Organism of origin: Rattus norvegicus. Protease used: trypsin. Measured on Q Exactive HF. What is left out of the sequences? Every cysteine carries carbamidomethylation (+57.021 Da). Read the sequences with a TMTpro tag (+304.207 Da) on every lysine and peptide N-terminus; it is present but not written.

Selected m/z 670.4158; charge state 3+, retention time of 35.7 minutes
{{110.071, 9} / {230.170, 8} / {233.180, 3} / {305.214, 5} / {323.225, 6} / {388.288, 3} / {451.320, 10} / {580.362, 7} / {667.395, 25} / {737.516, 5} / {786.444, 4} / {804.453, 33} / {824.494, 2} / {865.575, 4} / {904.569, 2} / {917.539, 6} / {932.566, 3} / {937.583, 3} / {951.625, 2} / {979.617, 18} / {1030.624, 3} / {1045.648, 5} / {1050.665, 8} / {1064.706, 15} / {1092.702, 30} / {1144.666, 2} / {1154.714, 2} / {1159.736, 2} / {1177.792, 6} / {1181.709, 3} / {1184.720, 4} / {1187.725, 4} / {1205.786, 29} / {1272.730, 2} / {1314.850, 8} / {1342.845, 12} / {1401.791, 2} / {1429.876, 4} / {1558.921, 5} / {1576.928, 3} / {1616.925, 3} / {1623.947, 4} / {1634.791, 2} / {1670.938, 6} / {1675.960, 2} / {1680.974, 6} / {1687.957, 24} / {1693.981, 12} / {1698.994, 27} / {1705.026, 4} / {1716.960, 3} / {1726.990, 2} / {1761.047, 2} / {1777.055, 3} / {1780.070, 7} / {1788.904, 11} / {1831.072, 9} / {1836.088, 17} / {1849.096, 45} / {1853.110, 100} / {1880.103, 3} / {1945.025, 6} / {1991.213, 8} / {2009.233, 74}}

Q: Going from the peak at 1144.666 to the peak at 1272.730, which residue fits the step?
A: Taking the difference yields 128.064, in agreement with glutamine (Q), residue mass 128.059.

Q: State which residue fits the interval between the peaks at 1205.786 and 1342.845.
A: gap=137.059; residue=histidine (H); residue mass=137.059

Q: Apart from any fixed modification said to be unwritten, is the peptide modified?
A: No, none to report.

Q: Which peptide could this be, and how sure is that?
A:
  KQNLLHSEK: 99%

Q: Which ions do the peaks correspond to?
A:
2009.233,p
804.453,y4
1092.702,b4
1205.786,b5
667.395,y3
979.617,b3
1064.706,a4
1342.845,b6
451.320,y1
110.071,immonium H
1314.850,a6
580.362,y2
917.539,y5
1177.792,a5
305.214,cleaved tag
737.516,b1
1558.921,b8
865.575,b2
786.444,y4-H2O
1429.876,b7
1030.624,y6
1272.730,y8
1144.666,y7
951.625,a3

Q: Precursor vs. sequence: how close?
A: The computed m/z is 670.4156; the error is therefore +0.2 ppm.

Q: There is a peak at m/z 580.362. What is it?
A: m/z 580.362, ion y2, the last 2 residues (EK), charge 1+.